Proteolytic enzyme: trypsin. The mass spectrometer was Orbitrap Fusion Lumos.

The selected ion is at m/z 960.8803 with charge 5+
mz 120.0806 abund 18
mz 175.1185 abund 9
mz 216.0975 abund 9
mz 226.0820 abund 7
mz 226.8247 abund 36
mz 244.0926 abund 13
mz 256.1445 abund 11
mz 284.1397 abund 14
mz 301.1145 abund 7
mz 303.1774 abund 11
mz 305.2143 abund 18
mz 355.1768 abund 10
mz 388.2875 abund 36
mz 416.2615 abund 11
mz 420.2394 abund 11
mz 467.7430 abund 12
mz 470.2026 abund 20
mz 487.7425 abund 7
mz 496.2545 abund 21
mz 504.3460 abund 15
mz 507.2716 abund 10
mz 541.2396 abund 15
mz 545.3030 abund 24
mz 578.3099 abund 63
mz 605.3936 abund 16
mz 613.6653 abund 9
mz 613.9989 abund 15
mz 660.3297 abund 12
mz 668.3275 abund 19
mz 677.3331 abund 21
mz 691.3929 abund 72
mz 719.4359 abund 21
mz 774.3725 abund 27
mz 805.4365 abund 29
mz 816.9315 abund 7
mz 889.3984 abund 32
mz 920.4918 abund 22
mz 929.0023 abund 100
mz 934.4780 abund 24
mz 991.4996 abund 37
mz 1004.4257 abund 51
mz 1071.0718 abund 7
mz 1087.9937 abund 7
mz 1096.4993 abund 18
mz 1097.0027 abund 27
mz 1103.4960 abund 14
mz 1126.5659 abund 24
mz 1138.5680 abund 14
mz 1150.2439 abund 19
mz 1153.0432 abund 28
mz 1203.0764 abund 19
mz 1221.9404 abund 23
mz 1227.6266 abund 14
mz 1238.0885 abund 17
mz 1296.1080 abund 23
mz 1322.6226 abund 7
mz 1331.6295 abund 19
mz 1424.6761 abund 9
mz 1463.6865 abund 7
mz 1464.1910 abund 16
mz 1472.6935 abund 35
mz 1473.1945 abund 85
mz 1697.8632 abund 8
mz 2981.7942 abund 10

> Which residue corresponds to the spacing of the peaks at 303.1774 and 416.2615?
The peaks are 113.0841 apart, matching leucine or isoleucine (L/I) with residue mass 113.0841.

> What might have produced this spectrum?
(+304.21)-DSAINEGFNTAK(+304.21)PWADAVISNRPFAGNTGSVDDNDEIQR
Posterior probability: 99%

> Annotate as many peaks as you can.
120.08 Imm-F
175.12 y1
216.10 internal-NT
226.08 internal-NE-H2O
244.09 internal-NE
256.14 internal-PW-CO
284.14 internal-PW
301.11 internal-NEG
303.18 y2
305.21 intact tag
355.18 internal-PWA
416.26 y3
420.24 b1
470.20 internal-PWAD
504.35 internal-AK(+304.21)
507.27 b2
541.24 internal-PWADA
545.30 y4
578.31 b3
605.39 internal-TAK(+304.21)
660.33 y5
691.39 b4
719.44 internal-NTAK(+304.21)
774.37 y6
805.44 b5
889.40 y7
920.49 b12-NH3 2+
929.00 b12 2+
934.48 b6
991.50 b7
1004.43 y8
1087.99 y20-NH3 2+
1096.50 y20 2+
1097.00 y20 2+ isotope
1103.50 y9
1138.57 b8
1153.04 y21 2+
1238.09 y23 2+
1322.62 y25-NH3 2+
1463.69 y27-H2O 2+
1464.19 y27-NH3 2+
1472.69 y27 2+
1473.19 y27 2+ isotope